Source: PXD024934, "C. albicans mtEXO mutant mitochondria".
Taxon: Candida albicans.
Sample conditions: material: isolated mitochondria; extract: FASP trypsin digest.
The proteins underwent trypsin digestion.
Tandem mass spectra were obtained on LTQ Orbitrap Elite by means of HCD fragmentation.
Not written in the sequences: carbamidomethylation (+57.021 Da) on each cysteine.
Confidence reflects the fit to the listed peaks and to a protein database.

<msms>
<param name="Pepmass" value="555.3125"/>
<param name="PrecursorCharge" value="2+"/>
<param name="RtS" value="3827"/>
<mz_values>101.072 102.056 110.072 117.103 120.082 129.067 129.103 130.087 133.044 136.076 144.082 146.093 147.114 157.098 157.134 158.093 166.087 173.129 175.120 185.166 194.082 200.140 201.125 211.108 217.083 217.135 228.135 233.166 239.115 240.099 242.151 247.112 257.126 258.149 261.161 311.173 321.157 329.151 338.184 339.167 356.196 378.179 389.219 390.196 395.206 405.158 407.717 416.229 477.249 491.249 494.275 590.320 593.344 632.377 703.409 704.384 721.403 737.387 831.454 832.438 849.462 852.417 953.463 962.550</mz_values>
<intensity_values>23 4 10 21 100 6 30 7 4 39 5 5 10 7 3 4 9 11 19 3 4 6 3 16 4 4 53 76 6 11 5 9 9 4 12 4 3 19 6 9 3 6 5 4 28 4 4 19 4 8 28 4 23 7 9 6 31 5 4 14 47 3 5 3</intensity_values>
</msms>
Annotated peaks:
101.072  immonium Q
120.082  immonium F
129.103  internal VG-CO
136.076  immonium Y
157.098  internal VG
158.093  y1-NH3
175.120  y1
200.140  internal QV-CO
228.135  internal QV
233.166  a2
242.151  internal IQ
257.126  internal QQ
261.161  b2
321.157  y2-NH3
338.184  y2
356.196  internal QQV
378.179  y3-NH3
389.219  b3
395.206  y3
477.249  y4-NH3
494.275  y4
593.344  y5
721.403  y6
832.438  y7-NH3
849.462  y7
962.550  y8
First choice: FIQQVVGYR, secure, 99%
Theoretical neutral mass: 1108.6029 Da
Share of listed intensity explained: 69%
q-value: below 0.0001
Source protein: Mitochondrial 54S ribosomal protein YmL27 (MRPL27, Q5AHY8)
Location: 102-110
Taxon: Candida albicans
Neutral mass: 1108.610 Da
Residues whose order the peaks leave open: none